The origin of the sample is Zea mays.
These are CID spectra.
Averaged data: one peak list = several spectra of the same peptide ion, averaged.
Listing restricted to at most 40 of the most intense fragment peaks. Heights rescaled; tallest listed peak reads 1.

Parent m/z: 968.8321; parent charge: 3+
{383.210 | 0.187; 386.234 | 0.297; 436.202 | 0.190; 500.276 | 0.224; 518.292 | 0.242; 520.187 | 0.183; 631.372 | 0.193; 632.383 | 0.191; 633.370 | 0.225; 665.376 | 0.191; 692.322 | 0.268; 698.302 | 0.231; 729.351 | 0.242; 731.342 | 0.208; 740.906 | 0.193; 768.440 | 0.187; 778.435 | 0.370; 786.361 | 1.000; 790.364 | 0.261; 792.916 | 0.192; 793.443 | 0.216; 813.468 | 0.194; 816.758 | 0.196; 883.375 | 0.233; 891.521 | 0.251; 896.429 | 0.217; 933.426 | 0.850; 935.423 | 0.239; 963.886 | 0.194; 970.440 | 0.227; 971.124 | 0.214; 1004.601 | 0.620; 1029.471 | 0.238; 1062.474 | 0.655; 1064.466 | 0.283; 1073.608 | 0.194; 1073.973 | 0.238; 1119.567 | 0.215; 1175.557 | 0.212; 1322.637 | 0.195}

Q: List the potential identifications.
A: {"VLFASLFLLSAYQEFIEFGNDGGPAAK": "firm"}

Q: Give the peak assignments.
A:
  386.234 y4
  500.276 y6
  518.292 b5
  631.372 b6
  729.351 y8
  778.435 b7
  786.361 y9
  790.364 y15++
  891.521 b8
  933.426 y10
  1004.601 b9
  1062.474 y11
  1073.608 b10-H2O
  1175.557 y12
  1322.637 y13

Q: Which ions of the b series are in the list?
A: b5, b6, b7, b8 and b9.

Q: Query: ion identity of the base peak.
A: It is y9 at m/z 786.361: the last 9 residues (GNDGGPAAK), charge 1+.

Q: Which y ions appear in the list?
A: y4, y6, y8, y9, y10, y11, y12, y13 and y15.

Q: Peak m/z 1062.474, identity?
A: The ion y11 accounts for m/z 1062.474: the last 11 residues (EFGNDGGPAAK), charge 1+.